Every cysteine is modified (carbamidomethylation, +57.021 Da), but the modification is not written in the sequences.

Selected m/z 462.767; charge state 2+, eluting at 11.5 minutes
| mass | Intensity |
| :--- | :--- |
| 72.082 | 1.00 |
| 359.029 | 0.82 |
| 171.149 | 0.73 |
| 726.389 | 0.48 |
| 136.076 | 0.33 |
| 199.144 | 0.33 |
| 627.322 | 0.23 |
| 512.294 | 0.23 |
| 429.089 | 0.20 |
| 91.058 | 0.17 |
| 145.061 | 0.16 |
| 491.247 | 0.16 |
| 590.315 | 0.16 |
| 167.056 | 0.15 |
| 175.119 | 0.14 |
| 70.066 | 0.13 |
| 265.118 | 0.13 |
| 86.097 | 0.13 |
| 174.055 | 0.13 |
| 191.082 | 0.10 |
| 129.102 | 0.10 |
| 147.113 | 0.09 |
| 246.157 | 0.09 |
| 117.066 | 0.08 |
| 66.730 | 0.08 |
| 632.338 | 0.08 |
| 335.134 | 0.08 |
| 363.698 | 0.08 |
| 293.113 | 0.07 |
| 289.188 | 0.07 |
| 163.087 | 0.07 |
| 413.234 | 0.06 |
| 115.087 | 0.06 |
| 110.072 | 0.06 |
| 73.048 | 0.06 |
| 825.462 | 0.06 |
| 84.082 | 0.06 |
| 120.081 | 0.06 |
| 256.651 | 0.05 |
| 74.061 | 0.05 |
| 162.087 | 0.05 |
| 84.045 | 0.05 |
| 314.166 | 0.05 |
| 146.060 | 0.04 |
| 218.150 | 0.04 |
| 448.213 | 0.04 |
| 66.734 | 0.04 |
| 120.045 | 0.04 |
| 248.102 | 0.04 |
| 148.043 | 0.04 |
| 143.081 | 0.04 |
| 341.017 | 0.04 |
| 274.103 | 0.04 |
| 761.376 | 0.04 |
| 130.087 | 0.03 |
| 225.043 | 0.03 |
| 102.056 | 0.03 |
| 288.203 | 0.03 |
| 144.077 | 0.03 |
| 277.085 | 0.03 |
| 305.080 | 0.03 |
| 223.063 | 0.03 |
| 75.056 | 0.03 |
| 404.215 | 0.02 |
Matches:
- VVVDSHLR: high, 99%
Elemental formula: C40H69N13O12
Matched intensity: 45%
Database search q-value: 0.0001
Protein: Riboflavin biosynthesis protein RibD (ribD, Q1D347)
Protein positions: 244-251
Order not fixed by the main ion series: S5-H6
Annotated peaks:
immonium V 72.082
a2 171.149
y6 726.389
b2 199.144
y5 627.322
y4 512.294
y1 175.119
immonium L/I 86.097
y6(2+) 363.698
b4 413.234
immonium H 110.072
y7 825.462
y4(2+) 256.651
y5(2+) 314.166
y2 288.203

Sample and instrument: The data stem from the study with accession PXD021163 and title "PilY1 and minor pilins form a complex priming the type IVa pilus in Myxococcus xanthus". The sample is from Myxococcus xanthus DK 1622. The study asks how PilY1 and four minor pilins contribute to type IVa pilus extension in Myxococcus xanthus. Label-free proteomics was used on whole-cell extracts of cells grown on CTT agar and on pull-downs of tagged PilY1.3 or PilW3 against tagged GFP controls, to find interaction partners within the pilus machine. The peptides come from proteins digested with trypsin. Instrument: Q Exactive.